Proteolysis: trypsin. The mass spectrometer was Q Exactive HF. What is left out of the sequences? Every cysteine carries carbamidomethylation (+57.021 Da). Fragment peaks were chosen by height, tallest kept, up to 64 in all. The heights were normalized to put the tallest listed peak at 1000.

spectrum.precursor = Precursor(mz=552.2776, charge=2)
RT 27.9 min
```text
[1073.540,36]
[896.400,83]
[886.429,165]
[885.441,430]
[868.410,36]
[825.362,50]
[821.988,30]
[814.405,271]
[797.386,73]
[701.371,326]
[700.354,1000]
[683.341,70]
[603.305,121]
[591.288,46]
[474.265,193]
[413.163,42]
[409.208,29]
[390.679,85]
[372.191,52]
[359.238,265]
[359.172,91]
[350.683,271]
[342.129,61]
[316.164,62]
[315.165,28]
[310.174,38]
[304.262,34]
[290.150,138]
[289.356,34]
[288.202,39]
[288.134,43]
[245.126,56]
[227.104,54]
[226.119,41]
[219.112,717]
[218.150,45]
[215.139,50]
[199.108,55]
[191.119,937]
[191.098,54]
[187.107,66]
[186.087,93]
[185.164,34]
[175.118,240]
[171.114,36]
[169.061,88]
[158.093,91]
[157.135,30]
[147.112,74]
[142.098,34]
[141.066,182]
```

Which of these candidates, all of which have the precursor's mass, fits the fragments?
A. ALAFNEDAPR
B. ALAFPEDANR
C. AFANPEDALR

Option C: AFANPEDALR.

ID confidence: very strong, 99%
Peak identities:
158.09  y1-NH3
175.12  y1
186.09  internal AN
191.12  a2
219.11  b2
288.20  y2
290.15  b3
342.13  internal PED
350.68  y6^2
359.24  y3
413.16  internal PEDA
474.27  y4
603.31  y5
683.34  y6-NH3
700.35  y6
797.39  y7-NH3
814.41  y7
868.41  y8-NH3
885.44  y8